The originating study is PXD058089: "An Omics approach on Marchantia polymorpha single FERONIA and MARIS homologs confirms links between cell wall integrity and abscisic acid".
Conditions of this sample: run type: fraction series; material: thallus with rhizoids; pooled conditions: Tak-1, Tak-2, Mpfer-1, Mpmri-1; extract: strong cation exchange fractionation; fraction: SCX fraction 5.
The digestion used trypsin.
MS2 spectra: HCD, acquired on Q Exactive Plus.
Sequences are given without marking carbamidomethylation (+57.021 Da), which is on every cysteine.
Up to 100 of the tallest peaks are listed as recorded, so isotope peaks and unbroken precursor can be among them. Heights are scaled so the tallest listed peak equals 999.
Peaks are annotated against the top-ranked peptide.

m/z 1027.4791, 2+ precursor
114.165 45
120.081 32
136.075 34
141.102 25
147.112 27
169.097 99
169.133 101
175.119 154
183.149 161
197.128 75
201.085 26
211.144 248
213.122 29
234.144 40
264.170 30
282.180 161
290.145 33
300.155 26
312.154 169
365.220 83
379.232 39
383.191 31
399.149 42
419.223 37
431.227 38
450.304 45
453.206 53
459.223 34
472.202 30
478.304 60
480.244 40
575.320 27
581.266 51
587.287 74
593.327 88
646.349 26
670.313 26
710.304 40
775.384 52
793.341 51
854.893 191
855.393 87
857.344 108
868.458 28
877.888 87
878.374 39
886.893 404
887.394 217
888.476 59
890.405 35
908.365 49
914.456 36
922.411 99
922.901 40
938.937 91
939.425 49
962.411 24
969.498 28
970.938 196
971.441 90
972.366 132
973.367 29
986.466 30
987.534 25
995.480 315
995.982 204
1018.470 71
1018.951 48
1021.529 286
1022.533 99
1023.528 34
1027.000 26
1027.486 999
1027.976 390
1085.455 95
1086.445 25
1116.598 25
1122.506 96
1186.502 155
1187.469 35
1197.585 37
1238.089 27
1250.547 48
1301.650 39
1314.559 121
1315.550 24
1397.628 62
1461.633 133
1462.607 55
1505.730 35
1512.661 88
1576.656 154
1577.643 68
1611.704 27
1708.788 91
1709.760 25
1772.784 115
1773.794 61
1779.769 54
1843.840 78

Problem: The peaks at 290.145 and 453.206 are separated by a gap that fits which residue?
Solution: The two peaks differ by 163.061; this matches tyrosine (Y), residue mass 163.063.

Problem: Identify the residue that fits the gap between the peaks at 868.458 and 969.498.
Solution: Here the gap is 101.040, a match for threonine (T) with its residue mass of 101.048.

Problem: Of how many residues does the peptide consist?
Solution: 17 residues.

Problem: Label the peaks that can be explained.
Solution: 175.119 y1 +R, 290.145 y2 +D, 453.206 y3 +Y, 581.266 y4 +Q, 710.304 y5 +E, 857.344 y6 +M(ox), 972.366 y7 +D, 1085.455 y8 +L, 1186.502 y9 +T, 1314.559 y10 +Q, 1461.633 y11 +F, 1576.656 y12 +D, 1772.784 y14 +PV, 886.893 y14++, 922.411 y15++ +A, 970.938 y16++ +P, 211.144 b2 +LP, 282.180 b3 +A, 379.232 b4 +P, 478.304 b5 +V, 593.327 b6 +D, 868.458 b8 +FQ, 969.498 b9 +T, 793.341 y6-CH4SO, 1122.506 y9-CH4SO, 1397.628 y11-CH4SO, 1512.661 y12-CH4SO, 1708.788 y14-CH4SO, 854.893 y14-CH4SO++, 877.888 y14-H2O++, 878.374 y14-NH3++, 938.937 y16-CH4SO++, 264.170 b3-H2O, 575.320 b6-H2O, 183.149 a2, 450.304 a5, 995.480 parent-CH4SO++, 1018.470 parent-H2O++, 141.102 int PA-CO, 169.097 int PA, 169.133 int PV-CO, 197.128 int PV, 312.154 int PVD, 365.220 int PAPV, 383.191 int APVD, 459.223 int PVDF, 480.244 int PAPVD, 120.081 F immonium, 136.075 Y immonium, 855.393 y14-CH4SO++ 13C, 887.394 y14++ 13C, 971.441 y16++ 13C, 973.367 y7 13C, 995.982 parent-CH4SO++ 13C, 1773.794 y14 13C

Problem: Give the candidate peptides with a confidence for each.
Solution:
1. LPAPVDFQTLDM(ox)EQYDR - 99%

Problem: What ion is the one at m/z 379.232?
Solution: At m/z 379.232 the ion is b4, which denotes the first 4 residues (LPAP), charge 1+.

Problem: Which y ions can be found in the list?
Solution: y1, y2, y3, y4, y5, y6, y7, y8, y9, y10, y11, y12, y14, y15 and y16.

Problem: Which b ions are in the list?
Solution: b2, b3, b4, b5, b6, b8 and b9.